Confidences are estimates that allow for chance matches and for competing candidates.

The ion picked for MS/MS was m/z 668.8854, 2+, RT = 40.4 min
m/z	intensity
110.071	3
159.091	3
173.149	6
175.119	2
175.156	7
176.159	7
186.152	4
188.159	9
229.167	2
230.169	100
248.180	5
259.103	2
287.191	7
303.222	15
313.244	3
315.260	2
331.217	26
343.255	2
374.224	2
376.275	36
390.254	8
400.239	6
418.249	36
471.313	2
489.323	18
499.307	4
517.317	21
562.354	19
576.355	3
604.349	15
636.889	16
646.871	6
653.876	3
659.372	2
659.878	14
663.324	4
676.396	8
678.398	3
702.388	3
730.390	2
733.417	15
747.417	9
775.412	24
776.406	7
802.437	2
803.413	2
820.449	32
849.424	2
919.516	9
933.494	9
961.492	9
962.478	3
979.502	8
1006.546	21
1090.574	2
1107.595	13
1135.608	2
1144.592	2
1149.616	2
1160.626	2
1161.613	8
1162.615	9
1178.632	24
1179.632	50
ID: [TMT6plex]-TSVSGNWK[TMT6plex] (prob. 0.99)
Modified residues: a TMT 6/10/11-plex tag on the N-terminus and a TMT 6/10/11-plex tag on K8
Chemical formula: C54[13C]8H99N13[15N]2O17
Theoretical neutral mass: 1335.7552 Da
Mass error: +0.7 ppm
Bonds covered: 7 of 7
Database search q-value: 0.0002
Ion assignments: 159.091 (imm. W) | 230.169 (tag ion) | 259.103 (int SGN) | 303.222 (a1) | 331.217 (b1) | 376.275 (y1) | 390.254 (a2) | 400.239 (b2-18) | 418.249 (b2) | 489.323 (a3) | 499.307 (b3-18) | 517.317 (b3) | 562.354 (y2) | 576.355 (a4) | 604.349 (b4) | 659.372 (y3-17) | 659.878 (prec-18^2) | 676.396 (y3) | 733.417 (y4) | 747.417 (a6) | 775.412 (b6) | 802.437 (y5-18) | 820.449 (y5) | 919.516 (y6) | 933.494 (a7) | 961.492 (b7) | 1006.546 (y7)

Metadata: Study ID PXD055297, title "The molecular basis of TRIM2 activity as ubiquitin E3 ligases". The study's record names Homo sapiens and Mus musculus. The protease used was trypsin. The data were collected using HCD fragmentation.